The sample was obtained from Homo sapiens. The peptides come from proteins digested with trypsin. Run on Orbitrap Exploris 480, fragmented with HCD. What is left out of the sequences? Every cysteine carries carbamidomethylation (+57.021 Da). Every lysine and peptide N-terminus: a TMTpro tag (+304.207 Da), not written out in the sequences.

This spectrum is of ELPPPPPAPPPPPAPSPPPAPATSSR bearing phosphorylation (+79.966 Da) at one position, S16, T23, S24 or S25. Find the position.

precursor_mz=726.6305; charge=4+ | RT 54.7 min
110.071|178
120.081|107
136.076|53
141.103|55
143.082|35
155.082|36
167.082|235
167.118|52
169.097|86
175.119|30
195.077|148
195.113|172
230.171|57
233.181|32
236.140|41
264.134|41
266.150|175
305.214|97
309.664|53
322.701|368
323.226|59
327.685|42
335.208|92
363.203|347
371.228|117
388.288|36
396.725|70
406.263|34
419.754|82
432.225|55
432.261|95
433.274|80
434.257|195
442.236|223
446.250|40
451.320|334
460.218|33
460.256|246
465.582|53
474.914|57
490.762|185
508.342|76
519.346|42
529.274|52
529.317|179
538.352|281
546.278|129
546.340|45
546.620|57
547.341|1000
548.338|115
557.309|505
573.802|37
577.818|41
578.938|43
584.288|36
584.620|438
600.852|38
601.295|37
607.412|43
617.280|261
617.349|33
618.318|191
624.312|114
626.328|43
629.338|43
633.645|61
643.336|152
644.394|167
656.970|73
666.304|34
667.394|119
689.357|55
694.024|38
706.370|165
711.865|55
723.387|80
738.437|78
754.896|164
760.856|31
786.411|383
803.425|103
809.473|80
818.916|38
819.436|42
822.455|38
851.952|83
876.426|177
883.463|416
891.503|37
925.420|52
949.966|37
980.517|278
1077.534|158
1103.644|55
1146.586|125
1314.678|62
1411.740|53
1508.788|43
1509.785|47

Checked against y_8 at 786.411, y_9 at 883.463 and y_10 at 980.517: S16 fits, no fit for T23. Ion(s) y_8 at 786.411, y_9 at 883.463 and y_10 at 980.517: match for S16, no match for S24. Evidence: y_8 at 786.411, y_9 at 883.463 and y_10 at 980.517. Fits S16. Does not fit S25. Modified at S16: ELPPPPPAPPPPPAPS[Phospho]PPPAPATSSR.

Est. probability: 99%
Marked peaks:
mz,ion
175.119,y_1
618.318,y_6
309.664,y_6²⁺
689.357,y_7
786.411,y_8
883.463,y_9
442.236,y_9²⁺
980.517,y_10
490.762,y_10²⁺
434.257,b_1
547.341,b_2
644.394,b_3
1103.644,b_8
601.295,y_6-NH3
1146.586,y_12-H3PO4
573.802,y_12-H3PO4²⁺
1314.678,y_14-H3PO4
1411.740,y_15-H3PO4
706.370,y_15-H3PO4²⁺
1508.788,y_16-H3PO4
754.896,y_16-H3PO4²⁺
803.425,y_17-H3PO4²⁺
851.952,y_18-H3PO4²⁺
406.263,a_1
519.346,a_2
266.150,int. PPA
363.203,int. PPPA
460.256,int. PPPPA
557.309,int. PPPPPA
305.214,cleaved tag
1509.785,y_16-H3PO4 iso1